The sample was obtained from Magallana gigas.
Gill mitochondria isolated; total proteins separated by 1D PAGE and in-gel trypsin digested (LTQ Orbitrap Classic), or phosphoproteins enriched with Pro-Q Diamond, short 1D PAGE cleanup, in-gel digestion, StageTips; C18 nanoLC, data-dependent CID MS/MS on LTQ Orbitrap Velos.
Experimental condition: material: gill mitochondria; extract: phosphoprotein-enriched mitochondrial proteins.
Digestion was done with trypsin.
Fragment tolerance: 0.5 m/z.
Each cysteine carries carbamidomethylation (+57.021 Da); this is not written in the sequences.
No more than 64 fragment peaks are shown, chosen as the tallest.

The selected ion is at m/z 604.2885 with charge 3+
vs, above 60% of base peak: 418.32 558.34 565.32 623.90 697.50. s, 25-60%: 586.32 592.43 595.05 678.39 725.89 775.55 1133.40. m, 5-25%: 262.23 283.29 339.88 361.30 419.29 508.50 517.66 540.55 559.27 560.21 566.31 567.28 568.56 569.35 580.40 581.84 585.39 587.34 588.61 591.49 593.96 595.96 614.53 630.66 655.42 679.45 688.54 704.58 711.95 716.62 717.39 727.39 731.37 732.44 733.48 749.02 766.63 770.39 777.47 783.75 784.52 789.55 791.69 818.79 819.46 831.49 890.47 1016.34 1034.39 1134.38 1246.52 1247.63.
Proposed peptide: MTEMNYYTVLFGVSR (confidence 99%)
Modified residues: none; Formula: C81H123N19O24S2; Explained intensity: 62%
Fragment ions:
| m/z | ion |
|---|---|
| 262.23 | y2 |
| 283.29 | y5(2+) |
| 339.88 | y6(2+) |
| 361.30 | y3 |
| 418.32 | y4 |
| 419.29 | y4 iso1 |
| 517.66 | b8(2+) |
| 558.34 | b9-18(2+) |
| 565.32 | y5 |
| 566.31 | y5 iso1 |
| 567.28 | b9(2+) |
| 593.96 | y10-18(2+) |
| 623.90 | b10(2+) |
| 678.39 | y6 |
| 679.45 | y6 iso1 |
| 688.54 | b11-18(2+) |
| 697.50 | b11(2+) |
| 766.63 | b13-18(2+) |
| 770.39 | b6 |
| 775.55 | b13(2+) |
| 777.47 | y7 |
| 818.79 | b14(2+) |
| 831.49 | y14-18(2+) |
| 1016.34 | b8-18 |
| 1034.39 | b8 |
| 1133.40 | b9 |
| 1134.38 | b9 iso1 |
| 1246.52 | b10 |
| 1247.63 | b10 iso1 |